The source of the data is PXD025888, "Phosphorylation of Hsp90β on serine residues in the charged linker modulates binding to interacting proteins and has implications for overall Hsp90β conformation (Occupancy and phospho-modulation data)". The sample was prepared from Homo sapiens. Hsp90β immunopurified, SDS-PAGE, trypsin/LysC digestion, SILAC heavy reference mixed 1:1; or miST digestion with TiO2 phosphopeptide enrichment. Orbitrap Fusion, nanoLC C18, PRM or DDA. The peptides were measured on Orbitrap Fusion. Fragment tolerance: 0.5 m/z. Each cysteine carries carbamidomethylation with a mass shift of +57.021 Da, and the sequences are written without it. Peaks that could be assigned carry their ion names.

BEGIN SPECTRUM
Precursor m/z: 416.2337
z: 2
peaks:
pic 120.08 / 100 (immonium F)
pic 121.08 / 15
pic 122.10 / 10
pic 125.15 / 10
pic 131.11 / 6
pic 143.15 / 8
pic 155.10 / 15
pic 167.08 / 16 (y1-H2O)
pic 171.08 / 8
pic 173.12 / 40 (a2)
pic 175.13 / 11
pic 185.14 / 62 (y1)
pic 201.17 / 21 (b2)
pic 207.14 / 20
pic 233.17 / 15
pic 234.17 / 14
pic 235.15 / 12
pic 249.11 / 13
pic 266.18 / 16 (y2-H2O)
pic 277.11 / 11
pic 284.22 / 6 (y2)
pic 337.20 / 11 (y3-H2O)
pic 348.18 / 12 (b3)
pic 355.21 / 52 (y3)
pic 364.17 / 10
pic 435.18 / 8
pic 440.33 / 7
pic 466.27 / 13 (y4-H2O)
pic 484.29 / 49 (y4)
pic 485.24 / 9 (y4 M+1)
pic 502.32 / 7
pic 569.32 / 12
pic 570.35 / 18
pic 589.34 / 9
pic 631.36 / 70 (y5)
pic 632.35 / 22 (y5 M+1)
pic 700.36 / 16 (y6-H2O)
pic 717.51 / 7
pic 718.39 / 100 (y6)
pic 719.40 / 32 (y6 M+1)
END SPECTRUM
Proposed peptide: LSFEAVR(+10) [99%]
Modifications: a heavy SILAC label on R7
Chemical formula: C31[13C]6H60N6[15N]4O11
Error: +0.3 ppm
Intensity explained: 73%
Cleavages seen: 6 of 6
Source protein: Stromal interaction molecule 1 (STIM1, Q13586)
Residues: 63-69
Residues the ladder does not order: none